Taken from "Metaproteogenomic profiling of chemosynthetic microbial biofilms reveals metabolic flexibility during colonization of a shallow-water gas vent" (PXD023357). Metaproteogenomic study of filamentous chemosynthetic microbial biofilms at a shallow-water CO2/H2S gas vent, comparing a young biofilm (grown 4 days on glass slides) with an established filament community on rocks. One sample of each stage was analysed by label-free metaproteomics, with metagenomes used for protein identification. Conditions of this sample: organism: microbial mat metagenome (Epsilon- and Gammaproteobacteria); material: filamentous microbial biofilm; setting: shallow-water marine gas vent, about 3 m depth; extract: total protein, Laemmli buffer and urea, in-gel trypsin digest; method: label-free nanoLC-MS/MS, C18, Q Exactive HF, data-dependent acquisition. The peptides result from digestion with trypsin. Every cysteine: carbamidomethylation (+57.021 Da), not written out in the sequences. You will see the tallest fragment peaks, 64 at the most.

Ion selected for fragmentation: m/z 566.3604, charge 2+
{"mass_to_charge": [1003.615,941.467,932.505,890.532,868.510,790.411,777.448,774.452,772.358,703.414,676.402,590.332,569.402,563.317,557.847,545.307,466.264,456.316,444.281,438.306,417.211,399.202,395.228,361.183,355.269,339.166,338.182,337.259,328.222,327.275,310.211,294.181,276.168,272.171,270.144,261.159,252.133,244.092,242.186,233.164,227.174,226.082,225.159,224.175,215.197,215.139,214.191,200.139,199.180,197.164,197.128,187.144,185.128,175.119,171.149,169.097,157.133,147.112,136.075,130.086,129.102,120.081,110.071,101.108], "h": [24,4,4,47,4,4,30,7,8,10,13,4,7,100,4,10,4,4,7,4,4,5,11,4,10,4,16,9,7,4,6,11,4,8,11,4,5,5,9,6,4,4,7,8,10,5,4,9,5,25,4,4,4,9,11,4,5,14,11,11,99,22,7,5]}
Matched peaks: 147.112: y1 +K; 294.181: y2 +F; 395.228: y3 +T; 466.264: y4 +A; 563.317: y5 +P; 676.402: y6 +I; 777.448: y7 +T; 890.532: y8 +I; 1003.615: y9 +L; 242.186: b2 +KL; 355.269: b3 +I; 456.316: b4 +T; 569.402: b5 +I; 129.102: y1-H2O; 130.086: y1-NH3; 276.168: y2-H2O; 545.307: y5-H2O; 224.175: b2-H2O; 225.159: b2-NH3; 337.259: b3-H2O; 438.306: b4-H2O; 101.108: a1; 214.191: a2; 327.275: a3; 557.847: parent-NH3²⁺; 169.097: PA internal; 187.144: IT-CO internal; 197.128: IT-H2O internal; 199.180: LI-CO internal; 215.139: IT internal; 227.174: LI internal; 252.133: PAT-H2O internal; 270.144: PAT internal; 310.211: LIT-H2O internal; 328.222: LIT internal; 417.211: PATF internal; 120.081: imm F
Sequence: KLITIPATFK
ID confidence: leaning
Lower-ranked matches: KLLTIPATFK, doubtful